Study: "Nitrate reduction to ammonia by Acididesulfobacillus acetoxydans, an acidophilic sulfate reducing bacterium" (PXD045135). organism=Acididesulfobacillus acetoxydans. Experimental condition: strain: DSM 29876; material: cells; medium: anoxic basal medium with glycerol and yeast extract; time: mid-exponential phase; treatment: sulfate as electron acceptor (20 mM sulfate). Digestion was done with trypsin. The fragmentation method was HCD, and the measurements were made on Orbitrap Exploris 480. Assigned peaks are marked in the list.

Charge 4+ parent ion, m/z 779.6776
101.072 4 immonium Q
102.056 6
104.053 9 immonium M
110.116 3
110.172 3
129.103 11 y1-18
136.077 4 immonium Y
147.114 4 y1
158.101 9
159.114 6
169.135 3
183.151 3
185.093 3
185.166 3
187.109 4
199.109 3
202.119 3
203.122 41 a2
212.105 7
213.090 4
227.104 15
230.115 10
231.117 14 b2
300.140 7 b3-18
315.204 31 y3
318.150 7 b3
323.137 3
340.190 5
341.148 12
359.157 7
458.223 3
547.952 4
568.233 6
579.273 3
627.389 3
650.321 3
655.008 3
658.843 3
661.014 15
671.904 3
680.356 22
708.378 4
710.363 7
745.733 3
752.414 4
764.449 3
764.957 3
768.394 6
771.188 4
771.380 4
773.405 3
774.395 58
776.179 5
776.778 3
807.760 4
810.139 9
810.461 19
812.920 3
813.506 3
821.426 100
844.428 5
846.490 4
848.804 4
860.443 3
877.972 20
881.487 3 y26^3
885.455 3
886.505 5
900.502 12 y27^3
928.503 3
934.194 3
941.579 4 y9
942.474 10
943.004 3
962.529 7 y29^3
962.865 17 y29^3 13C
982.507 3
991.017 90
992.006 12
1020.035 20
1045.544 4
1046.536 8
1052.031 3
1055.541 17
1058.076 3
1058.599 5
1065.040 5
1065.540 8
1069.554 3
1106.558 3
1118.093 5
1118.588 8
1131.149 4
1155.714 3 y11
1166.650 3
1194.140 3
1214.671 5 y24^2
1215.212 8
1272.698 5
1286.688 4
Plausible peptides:
* MVSVGVDPAGPTKDVTYGSVTLKGSQIIPAK, 90%
Monoisotopic mass: 3114.6635 Da | Mass error: +5.7 ppm | Intensity explained: 20% | Cleavages seen: 9 of 30 | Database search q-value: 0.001 | From protein: Uncharacterized protein (DEACI_2526, A0A8S0XC10) | Protein positions: 49-79 | Species: Acididesulfobacillus acetoxydans